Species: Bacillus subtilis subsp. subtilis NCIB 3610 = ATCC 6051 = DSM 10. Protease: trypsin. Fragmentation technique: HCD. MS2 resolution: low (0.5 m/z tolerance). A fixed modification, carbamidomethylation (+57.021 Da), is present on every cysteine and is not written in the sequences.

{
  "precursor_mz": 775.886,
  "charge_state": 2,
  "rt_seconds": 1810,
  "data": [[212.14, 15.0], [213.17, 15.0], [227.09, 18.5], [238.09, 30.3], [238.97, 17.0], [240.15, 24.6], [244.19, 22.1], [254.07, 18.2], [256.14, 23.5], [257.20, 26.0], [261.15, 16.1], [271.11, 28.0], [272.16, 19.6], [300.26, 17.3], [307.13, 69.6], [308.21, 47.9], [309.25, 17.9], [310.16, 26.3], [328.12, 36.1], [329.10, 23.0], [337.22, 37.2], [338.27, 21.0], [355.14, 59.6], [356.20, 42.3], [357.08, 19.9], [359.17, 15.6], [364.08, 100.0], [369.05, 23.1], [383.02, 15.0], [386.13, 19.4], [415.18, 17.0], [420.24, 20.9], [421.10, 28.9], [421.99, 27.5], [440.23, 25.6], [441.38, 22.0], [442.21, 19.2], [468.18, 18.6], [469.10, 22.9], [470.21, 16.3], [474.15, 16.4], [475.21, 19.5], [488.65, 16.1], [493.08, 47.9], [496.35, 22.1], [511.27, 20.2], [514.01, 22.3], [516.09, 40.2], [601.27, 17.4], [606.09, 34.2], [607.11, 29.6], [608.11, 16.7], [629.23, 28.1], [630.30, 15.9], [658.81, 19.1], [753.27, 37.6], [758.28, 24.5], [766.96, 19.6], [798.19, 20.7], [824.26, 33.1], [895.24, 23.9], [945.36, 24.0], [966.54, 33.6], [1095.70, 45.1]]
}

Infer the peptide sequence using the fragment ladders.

Taking the precursor at m/z 775.886 with its charge of 2+, we get a neutral mass of 1549.757 Da.

Reading from the C-terminal end, the y series starts at water plus a proton (19.018):
y2 307.13: +288.11 = a mass that would fit C(+57.02) + K/Q
y3 364.08: +56.95 = G
y4 493.08: +129.00 = E
y5 606.09: +113.01 = L/I
y6 753.27: +147.18 = F
y7 824.26: +70.99 = A
y8 895.24: +70.98 = A
y9 966.54: +71.30 = A
y10 1095.70: +129.16 = E
From the final y ion to the full peptide (MH+): 455.06 = an unassigned stretch

b series read N-terminus first; origin at a proton (1.007):
b(n) 328.12: +327.11 = an unassigned stretch
b(n) 798.19: +470.07 = an unassigned stretch
b(n) 945.36: +147.17 = F

b 328.12 plus y 1095.70 differs from the neutral mass plus two protons by 127.95 = K/Q

What the steps support is [gap 327.11](K/Q)EAAAFLEG[gap 288.11]; they leave the rest open. L = Leu or Ile.

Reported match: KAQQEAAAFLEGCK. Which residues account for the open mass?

327.11 Da is KAQ, whose residues add up to 327.191.
288.11 Da is C(+57.02)K, whose residues add up to 288.126.
Whole peptide: calculated 1549.756 Da, measured 1549.757.

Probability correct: 99%
Fragment annotation:
* 300.26 = a3
* 307.13 = y2
* 310.16 = b3-H2O
* 328.12 = b3
* 364.08 = y3
* 493.08 = y4
* 606.09 = y5
* 753.27 = y6
* 766.96 = parent-H2O++
* 798.19 = b8
* 824.26 = y7
* 895.24 = y8
* 945.36 = b9
* 966.54 = y9
* 1095.70 = y10